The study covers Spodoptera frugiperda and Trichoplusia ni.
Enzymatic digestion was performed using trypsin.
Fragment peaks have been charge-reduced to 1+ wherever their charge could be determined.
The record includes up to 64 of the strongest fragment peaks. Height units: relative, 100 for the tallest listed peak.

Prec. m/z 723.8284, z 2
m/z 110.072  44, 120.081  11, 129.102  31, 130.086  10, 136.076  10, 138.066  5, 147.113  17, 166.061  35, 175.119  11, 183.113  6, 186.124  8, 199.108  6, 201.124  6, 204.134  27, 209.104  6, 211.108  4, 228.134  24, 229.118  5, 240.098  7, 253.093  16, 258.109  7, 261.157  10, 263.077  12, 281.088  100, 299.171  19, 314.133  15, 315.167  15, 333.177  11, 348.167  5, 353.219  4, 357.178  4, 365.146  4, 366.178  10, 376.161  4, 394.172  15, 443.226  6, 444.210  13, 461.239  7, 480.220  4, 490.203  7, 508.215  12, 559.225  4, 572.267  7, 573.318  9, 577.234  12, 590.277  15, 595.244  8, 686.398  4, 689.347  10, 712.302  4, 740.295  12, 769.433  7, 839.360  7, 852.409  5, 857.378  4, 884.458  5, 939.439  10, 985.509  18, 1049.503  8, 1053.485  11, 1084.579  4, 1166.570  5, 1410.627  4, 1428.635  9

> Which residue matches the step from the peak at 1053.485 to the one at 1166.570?
Observed 113.085, residue mass 113.084, matched to leucine or isoleucine (L/I).

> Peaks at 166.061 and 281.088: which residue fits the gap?
Difference 115.027, in line with aspartate (D) (residue mass 115.027).

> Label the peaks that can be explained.
y_1 +K = 147.11 | y_2 +G = 204.13 | y_3 +E = 333.18 | y_4 +Q = 461.24 | y_5 +E = 590.28 | y_6 +V = 689.35 | y_7 +Y = 852.41 | y_8 +S = 939.44 | y_9 +N = 1053.49 | y_10 +L = 1166.57 | b_1 +[Formyl]-H = 166.06 | b_2 +D = 281.09 | b_3 +L = 394.17 | b_4 +N = 508.22 | b_5 +S = 595.24 | b_7 +YV = 857.38 | y_1-H2O = 129.10 | y_1-NH3 = 130.09 | y_2-H2O = 186.12 | y_3-H2O = 315.17 | y_4-H2O = 443.23 | y_4-NH3 = 444.21 | y_5-H2O = 572.27 | b_2-H2O = 263.08 | b_3-H2O = 376.16 | b_4-H2O = 490.20 | b_5-H2O = 577.23 | b_6-H2O = 740.30 | b_7-H2O = 839.36 | a_1 = 138.07 | a_2 = 253.09 | a_3 = 366.18 | a_4 = 480.22 | internal DL-CO = 201.12 | internal LN = 228.13 | internal DL = 229.12 | internal EQ-H2O = 240.10 | internal EQ = 258.11 | internal VEQ = 357.18 | internal NSY = 365.15 | imm. H = 110.07 | imm. Y = 136.08

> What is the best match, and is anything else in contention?
#1 [Formyl]-HDLNSYVEQEGK (probable, 90%)